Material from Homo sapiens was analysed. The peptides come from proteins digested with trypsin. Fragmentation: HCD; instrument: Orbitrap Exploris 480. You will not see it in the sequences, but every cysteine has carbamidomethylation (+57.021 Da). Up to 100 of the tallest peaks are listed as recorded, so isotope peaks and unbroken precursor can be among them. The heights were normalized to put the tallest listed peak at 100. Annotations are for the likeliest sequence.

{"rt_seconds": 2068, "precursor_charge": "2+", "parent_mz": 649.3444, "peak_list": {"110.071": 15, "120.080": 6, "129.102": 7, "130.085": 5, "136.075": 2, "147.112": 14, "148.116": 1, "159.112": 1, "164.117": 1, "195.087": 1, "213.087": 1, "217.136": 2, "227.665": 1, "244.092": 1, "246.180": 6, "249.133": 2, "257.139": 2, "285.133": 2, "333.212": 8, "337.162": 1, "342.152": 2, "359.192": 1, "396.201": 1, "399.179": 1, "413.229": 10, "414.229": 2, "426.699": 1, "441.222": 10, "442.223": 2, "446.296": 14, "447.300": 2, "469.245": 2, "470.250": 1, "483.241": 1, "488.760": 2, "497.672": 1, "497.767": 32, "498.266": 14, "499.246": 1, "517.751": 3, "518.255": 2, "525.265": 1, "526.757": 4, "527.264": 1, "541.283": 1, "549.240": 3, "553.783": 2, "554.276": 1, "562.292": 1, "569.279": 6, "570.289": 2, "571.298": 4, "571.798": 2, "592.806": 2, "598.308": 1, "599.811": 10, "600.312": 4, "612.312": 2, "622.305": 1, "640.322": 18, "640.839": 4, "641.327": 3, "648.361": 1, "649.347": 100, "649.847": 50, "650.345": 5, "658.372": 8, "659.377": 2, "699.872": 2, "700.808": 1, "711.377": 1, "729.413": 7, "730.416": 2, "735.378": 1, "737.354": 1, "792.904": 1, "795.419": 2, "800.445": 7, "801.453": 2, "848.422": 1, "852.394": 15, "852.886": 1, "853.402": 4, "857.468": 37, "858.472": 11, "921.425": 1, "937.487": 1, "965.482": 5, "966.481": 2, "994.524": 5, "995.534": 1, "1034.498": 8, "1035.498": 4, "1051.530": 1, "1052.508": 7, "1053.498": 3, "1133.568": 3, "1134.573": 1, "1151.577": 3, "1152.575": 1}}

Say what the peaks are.
110.071  imm. H
120.080  imm. F
129.102  a2
130.085  y1-NH3
147.112  y1
148.116  y1 isotope
195.087  HG internal
213.087  PD internal
246.180  y2
257.139  FH-CO internal
285.133  FH internal
333.212  y3
337.162  HGAA internal
342.152  GFH internal
413.229  a4
414.229  a4 isotope
426.699  b9++
441.222  b4
442.223  b4 isotope
446.296  y4
447.300  y4 isotope
483.241  b10++
488.760  y10-H2O++
497.767  y10++
498.266  y10++ isotope
517.751  b11-H2O++
518.255  b11-H2O++ isotope
526.757  b11++
527.264  b11++ isotope
541.283  a6
562.292  y11-H2O++
569.279  b6
571.298  y11++
571.798  y11++ isotope
599.811  y12++
600.312  y12++ isotope
622.305  b7-H2O
640.322  b7
641.327  b7 isotope
649.347  precursor++
649.847  precursor++ isotope
650.345  precursor++ 2nd isotope
658.372  y6
659.377  y6 isotope
729.413  y7
730.416  y7 isotope
800.445  y8
801.453  y8 isotope
852.394  b9
853.402  b9 isotope
857.468  y9
858.472  y9 isotope
937.487  a10
965.482  b10
966.481  b10 isotope
994.524  y10
995.534  y10 isotope
1034.498  b11-H2O
1035.498  b11-H2O isotope
1052.508  b11
1133.568  b12-H2O
1134.573  b12-H2O isotope
1151.577  b12
1152.575  b12 isotope

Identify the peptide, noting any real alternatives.
VGFHGAAPDISVK
Certainty: firm

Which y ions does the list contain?
y1, y2, y3, y4, y6, y7, y8, y9, y10, y11 and y12.

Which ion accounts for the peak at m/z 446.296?
For m/z 446.296, the assignment is y4: the last 4 residues (ISVK), charge 1+.